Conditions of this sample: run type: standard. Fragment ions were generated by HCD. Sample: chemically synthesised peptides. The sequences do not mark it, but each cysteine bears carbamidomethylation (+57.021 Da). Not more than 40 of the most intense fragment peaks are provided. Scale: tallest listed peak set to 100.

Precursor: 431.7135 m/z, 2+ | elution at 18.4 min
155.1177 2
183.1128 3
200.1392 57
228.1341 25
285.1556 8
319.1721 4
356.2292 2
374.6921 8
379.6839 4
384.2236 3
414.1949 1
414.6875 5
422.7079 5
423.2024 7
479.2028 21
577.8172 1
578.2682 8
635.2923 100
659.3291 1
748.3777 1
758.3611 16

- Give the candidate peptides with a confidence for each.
  NLGVCGSR - confident, 99%

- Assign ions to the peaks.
  200.1392,a2
228.1341,b2
285.1556,b3
319.1721,y3
356.2292,a4
374.6921,y7^2
384.2236,b4
422.7079,parent-H2O^2
423.2024,parent-NH3^2
479.2028,y4
578.2682,y5
635.2923,y6
748.3777,y7

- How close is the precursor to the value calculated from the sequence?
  -0.3 ppm, based on a calculated m/z of 431.7136.

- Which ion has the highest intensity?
  That peak, m/z 635.2923, is y6: the last 6 residues (GVCGSR), charge 1+.

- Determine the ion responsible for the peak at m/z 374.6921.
  m/z 374.6921, ion y7^2, the last 7 residues (LGVCGSR), charge 2+.